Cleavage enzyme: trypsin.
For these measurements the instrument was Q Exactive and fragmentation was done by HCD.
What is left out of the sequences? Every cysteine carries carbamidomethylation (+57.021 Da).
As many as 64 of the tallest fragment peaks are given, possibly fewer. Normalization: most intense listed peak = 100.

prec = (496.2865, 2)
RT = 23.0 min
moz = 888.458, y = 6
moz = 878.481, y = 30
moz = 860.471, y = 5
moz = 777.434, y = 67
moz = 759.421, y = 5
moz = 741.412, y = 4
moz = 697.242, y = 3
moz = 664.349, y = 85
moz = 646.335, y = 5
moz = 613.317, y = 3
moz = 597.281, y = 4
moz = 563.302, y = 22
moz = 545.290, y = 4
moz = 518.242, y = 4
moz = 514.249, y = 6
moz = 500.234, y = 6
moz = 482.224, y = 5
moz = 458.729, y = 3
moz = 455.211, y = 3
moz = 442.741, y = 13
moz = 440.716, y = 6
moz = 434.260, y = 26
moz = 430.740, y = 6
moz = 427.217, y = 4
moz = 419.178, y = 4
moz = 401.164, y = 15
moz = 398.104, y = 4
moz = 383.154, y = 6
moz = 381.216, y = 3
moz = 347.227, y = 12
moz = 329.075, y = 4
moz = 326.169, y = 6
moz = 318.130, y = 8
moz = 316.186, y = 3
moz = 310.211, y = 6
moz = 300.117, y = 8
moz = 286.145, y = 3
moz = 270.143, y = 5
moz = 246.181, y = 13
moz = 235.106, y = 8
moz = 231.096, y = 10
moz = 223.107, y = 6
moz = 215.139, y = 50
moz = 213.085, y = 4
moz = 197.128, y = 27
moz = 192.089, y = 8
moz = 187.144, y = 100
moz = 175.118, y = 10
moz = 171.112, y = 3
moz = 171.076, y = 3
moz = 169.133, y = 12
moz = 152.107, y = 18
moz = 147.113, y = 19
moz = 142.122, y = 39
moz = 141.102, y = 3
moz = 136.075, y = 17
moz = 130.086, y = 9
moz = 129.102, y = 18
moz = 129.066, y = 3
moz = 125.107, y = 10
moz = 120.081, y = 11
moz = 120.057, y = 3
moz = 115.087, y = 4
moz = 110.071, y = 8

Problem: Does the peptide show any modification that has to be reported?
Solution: Nope.

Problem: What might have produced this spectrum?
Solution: LTITESTVK, confident

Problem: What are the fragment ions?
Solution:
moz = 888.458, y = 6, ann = ?
moz = 878.481, y = 30, ann = y8
moz = 860.471, y = 5, ann = y8-H2O
moz = 777.434, y = 67, ann = y7
moz = 759.421, y = 5, ann = y7-H2O
moz = 741.412, y = 4, ann = ?
moz = 697.242, y = 3, ann = ?
moz = 664.349, y = 85, ann = y6
moz = 646.335, y = 5, ann = y6-H2O
moz = 613.317, y = 3, ann = ?
moz = 597.281, y = 4, ann = ?
moz = 563.302, y = 22, ann = y5
moz = 545.290, y = 4, ann = y5-H2O
moz = 518.242, y = 4, ann = ?
moz = 514.249, y = 6, ann = ?
moz = 500.234, y = 6, ann = ?
moz = 482.224, y = 5, ann = ?
moz = 458.729, y = 3, ann = ?
moz = 455.211, y = 3, ann = ?
moz = 442.741, y = 13, ann = ?
moz = 440.716, y = 6, ann = ?
moz = 434.260, y = 26, ann = y4
moz = 430.740, y = 6, ann = y8-H2O²⁺
moz = 427.217, y = 4, ann = ?
moz = 419.178, y = 4, ann = int. TEST
moz = 401.164, y = 15, ann = ?
moz = 398.104, y = 4, ann = ?
moz = 383.154, y = 6, ann = ?
moz = 381.216, y = 3, ann = ?
moz = 347.227, y = 12, ann = y3
moz = 329.075, y = 4, ann = ?
moz = 326.169, y = 6, ann = ?
moz = 318.130, y = 8, ann = int. TES
moz = 316.186, y = 3, ann = int. TIT
moz = 310.211, y = 6, ann = b3-H2O
moz = 300.117, y = 8, ann = int. TES-H2O
moz = 286.145, y = 3, ann = ?
moz = 270.143, y = 5, ann = ?
moz = 246.181, y = 13, ann = y2
moz = 235.106, y = 8, ann = ?
moz = 231.096, y = 10, ann = int. TE
moz = 223.107, y = 6, ann = ?
moz = 215.139, y = 50, ann = b2
moz = 213.085, y = 4, ann = int. TE-H2O
moz = 197.128, y = 27, ann = b2-H2O
moz = 192.089, y = 8, ann = ?
moz = 187.144, y = 100, ann = a2
moz = 175.118, y = 10, ann = ?
moz = 171.112, y = 3, ann = ?
moz = 171.076, y = 3, ann = ?
moz = 169.133, y = 12, ann = ?
moz = 152.107, y = 18, ann = ?
moz = 147.113, y = 19, ann = y1
moz = 142.122, y = 39, ann = ?
moz = 141.102, y = 3, ann = ?
moz = 136.075, y = 17, ann = ?
moz = 130.086, y = 9, ann = y1-NH3
moz = 129.102, y = 18, ann = y1-H2O
moz = 129.066, y = 3, ann = ?
moz = 125.107, y = 10, ann = ?
moz = 120.081, y = 11, ann = ?
moz = 120.057, y = 3, ann = ?
moz = 115.087, y = 4, ann = ?
moz = 110.071, y = 8, ann = ?

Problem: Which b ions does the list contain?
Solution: b2.

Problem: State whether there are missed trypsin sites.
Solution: No missed cleavages.

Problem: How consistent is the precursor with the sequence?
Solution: Calculation gives m/z 496.2871, hence an error of -1.3 ppm.

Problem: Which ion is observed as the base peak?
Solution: m/z 187.144 is due to a2, that is, the first 2 residues (LT), charge 1+, minus CO.